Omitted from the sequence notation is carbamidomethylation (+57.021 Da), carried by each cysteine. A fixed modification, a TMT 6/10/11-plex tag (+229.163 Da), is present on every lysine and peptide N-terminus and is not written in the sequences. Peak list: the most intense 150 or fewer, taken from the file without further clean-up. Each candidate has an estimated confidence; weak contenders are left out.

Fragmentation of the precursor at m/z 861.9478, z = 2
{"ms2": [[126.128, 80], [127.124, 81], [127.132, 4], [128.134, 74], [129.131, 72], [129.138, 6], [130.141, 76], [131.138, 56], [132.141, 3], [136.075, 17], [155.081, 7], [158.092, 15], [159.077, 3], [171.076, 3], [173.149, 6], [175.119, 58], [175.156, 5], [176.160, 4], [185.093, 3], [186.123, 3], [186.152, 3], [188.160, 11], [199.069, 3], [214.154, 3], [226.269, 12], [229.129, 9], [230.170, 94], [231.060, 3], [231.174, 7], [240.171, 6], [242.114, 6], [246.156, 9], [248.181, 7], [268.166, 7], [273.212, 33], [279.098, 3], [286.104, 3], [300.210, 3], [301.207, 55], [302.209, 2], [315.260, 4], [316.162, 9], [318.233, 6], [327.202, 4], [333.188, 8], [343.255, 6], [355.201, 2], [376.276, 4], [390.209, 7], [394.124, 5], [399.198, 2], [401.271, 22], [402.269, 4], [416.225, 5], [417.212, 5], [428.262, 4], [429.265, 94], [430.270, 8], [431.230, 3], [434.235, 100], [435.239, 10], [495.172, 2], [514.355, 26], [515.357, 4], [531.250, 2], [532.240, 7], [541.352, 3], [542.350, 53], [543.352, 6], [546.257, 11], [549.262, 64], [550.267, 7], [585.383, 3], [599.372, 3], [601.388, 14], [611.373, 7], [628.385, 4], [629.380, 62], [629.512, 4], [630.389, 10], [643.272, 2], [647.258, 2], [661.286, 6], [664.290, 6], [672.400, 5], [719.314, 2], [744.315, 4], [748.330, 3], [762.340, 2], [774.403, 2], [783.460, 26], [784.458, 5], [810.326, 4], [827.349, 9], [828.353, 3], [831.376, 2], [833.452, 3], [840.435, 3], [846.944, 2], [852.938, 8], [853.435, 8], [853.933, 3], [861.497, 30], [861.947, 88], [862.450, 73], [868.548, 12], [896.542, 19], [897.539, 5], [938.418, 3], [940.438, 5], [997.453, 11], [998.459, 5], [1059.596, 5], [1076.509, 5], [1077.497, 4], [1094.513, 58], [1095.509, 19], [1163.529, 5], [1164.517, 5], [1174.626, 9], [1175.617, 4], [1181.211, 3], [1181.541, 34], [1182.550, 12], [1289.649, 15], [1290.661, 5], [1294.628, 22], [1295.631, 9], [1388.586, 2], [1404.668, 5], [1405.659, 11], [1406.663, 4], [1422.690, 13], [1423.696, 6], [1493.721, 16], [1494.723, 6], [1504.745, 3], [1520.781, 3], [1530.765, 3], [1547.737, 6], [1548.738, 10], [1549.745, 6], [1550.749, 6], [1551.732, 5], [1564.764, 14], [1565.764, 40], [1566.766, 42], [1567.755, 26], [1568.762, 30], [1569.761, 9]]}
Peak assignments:
mz,ion
434.235,y4+
230.170,whole tag
429.265,b2+
861.947,prec++
127.124,reporter
126.128,reporter
130.141,reporter
128.134,reporter
862.450,prec++ 13C
129.131,reporter
549.262,y5+
629.380,b4+
175.119,y1+
1094.513,y10+
131.138,reporter
301.207,b1+
542.350,b3+
1181.541,y11+
273.212,a1+
783.460,b6+
514.355,a3+
401.271,a2+
1294.628,y12+
896.542,b7+
1095.509,y10+ 13C
136.075,imm(Y)
158.092,y1-NH3+
1289.649,b10+
601.388,a4+
1422.690,y13+
868.548,a7+
1182.550,y11+ 13C
997.453,y9+
1405.659,y13-NH3+
546.257,internal-PGIYD
435.239,y4+ 13C
630.389,b4+ 13C
1174.626,b9+
229.129,y2-NH3+
1295.631,y12+ 13C
316.162,y3-NH3+
827.349,y7+
246.156,y2+
430.270,b2+ 13C
852.938,prec-H2O++
333.188,y3+
853.435,prec-H2O++ 13C
231.174,whole tag 13C
268.166,internal-PGI
532.240,y5-NH3+
550.267,y5+ 13C
611.373,b4-H2O+
155.081,internal-PG
129.138,reporter
664.290,y6+
1423.696,y13+ 13C
543.352,b3+ 13C
242.114,internal-SPG
661.286,internal-PGIYDD
417.212,y4-NH3+
1059.596,b8+
1163.529,y11-H2O+
1076.509,y10-H2O+
1164.517,y11-NH3+
416.225,y4-H2O+
1404.668,y13-H2O+
784.458,b6+ 13C
394.124,internal-YDD
998.459,y9+ 13C
897.539,b7+ 13C
1290.661,b10+ 13C
940.438,y8+
515.357,a3+ 13C
1406.663,y13-NH3+ 13C
810.326,y7-NH3+
127.132,reporter
828.353,y7+ 13C
231.060,internal-DD
159.077,internal-SA
185.093,internal-SP
853.933,prec-H2O++ 13C2
279.098,internal-YD
132.141,reporter 13C
431.230,internal-PGIY
1530.765,b13-H2O+
647.258,y6-NH3+
495.172,internal-YDDT
302.209,b1+ 13C
531.250,y5-H2O+
Rank 1: AQLSPGIYDDTSAR
Probability correct: 99%
Modifications: only the fixed ones
Molecular formula: C71[13C]4H120N19[15N]O26
Calculated monoisotopic mass: 1721.8787 Da
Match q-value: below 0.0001
Protein match: Nuclear receptor corepressor 1 (NCOR1, O75376)
Location: 1469-1482
Precursor neutral mass: 1721.881 Da
Stretches of unproven order: none

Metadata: Biological source: Homo sapiens. Proteins were subjected to digestion with trypsin. For these measurements the instrument was Orbitrap Fusion and fragmentation was done by HCD.